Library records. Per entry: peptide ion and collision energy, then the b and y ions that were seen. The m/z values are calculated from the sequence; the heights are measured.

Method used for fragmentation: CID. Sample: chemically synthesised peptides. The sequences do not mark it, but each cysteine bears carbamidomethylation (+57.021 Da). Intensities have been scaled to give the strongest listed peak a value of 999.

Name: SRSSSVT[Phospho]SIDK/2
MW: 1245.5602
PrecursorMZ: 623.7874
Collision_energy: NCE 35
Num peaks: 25
244.140 170 b2
262.140 310 y2
322.139 10 y5(2+)
331.172 60 b3
371.673 20 y6(2+)
375.224 60 y3
393.163 20 b7(2+)
415.189 10 y7(2+)
418.204 40 b4
436.679 20 b8(2+)
462.256 999 y4
502.221 130 y9(2+)
505.237 60 b5
550.735 100 b10(2+)
580.271 150 y10(2+)
604.305 350 b6
643.270 110 y5
742.338 40 y6
785.319 130 b7
829.370 70 y7
872.351 40 b8
916.402 50 y8
985.435 140 b9
1003.434 380 y9
1100.462 260 b10

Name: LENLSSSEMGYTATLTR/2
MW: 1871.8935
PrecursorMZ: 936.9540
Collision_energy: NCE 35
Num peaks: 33
276.167 40 y2
357.177 110 b3
389.251 140 y3
470.261 100 b4
490.298 350 y4
557.293 100 b5
561.336 320 y5
644.325 80 b6
658.811 40 y12(2+)
662.383 799 y6
702.327 20 y13(2+)
731.357 50 b7
758.869 10 y14(2+)
815.891 210 y15(2+)
825.446 400 y7
860.400 160 b8
880.412 20 y16(2+)
882.468 999 y8
991.440 230 b9
1013.508 719 y9
1048.462 100 b10
1142.551 340 y10
1211.525 280 b11
1229.583 420 y11
1312.573 140 b12
1316.615 519 y12
1383.610 150 b13
1403.647 619 y13
1484.657 100 b14
1516.731 80 y14
1597.741 60 b15
1630.774 20 y15
1698.789 60 b16

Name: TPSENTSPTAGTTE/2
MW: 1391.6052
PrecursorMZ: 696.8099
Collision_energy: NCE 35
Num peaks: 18
249.108 220 y2
350.156 60 y3
407.177 260 y4
415.182 100 b4
478.214 260 y5
529.225 80 b5
579.262 100 y6
630.273 280 b6
676.315 999 y7
717.305 519 b7
763.347 340 y8
864.395 40 y9
915.405 360 b9
978.437 40 y10
986.443 579 b10
1043.464 120 b11
1144.512 559 b12
1245.559 120 b13

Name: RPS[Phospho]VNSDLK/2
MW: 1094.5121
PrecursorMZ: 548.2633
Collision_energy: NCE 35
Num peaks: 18
254.161 999 b2
260.197 879 y2
317.639 10 b5(2+)
338.187 30 y6(2+)
375.224 30 y3
418.669 20 b7(2+)
462.256 30 y4
470.213 20 y8(2+)
475.211 20 b8(2+)
520.228 120 b4
576.299 60 y5
634.271 30 b5
675.367 140 y6
721.303 30 b6
836.330 729 b7
842.366 719 y7
939.418 10 y8
949.414 110 b8

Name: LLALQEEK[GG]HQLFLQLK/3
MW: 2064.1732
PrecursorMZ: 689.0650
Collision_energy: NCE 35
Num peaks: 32
227.175 140 b2
260.197 20 y2
298.213 130 b3
381.250 10 y6(2+)
388.255 30 y3
411.297 50 b4
445.279 20 y7(2+)
501.340 70 y4
513.808 100 y8(2+)
520.293 20 b8(2+)
539.355 90 b5
588.822 60 b9(2+)
634.877 120 y9(2+)
648.408 240 y5
652.852 140 b10(2+)
668.398 120 b6
699.399 70 y10(2+)
709.394 100 b11(2+)
761.492 100 y6
763.920 320 y11(2+)
782.928 50 b12(2+)
797.440 60 b7
827.949 320 y12(2+)
839.470 40 b13(2+)
884.491 290 y13(2+)
889.551 50 y7
903.499 80 b14(2+)
920.010 999 y14(2+)
960.041 80 b15(2+)
976.552 130 y15(2+)
1026.609 20 y8
1039.578 20 b8

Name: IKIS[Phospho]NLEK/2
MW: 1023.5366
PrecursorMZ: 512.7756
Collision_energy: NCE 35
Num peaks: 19
147.113 50 y1
242.186 999 b2
252.145 20 y4(2+)
261.638 30 b4(2+)
276.155 110 y2
355.270 290 b3
375.202 30 b6(2+)
389.239 110 y3
392.186 30 y6(2+)
439.723 40 b7(2+)
456.234 749 y7(2+)
503.282 939 y4
522.269 30 b4
636.312 50 b5
670.281 509 y5
749.396 90 b6
783.365 999 y6
878.438 370 b7
911.460 60 y7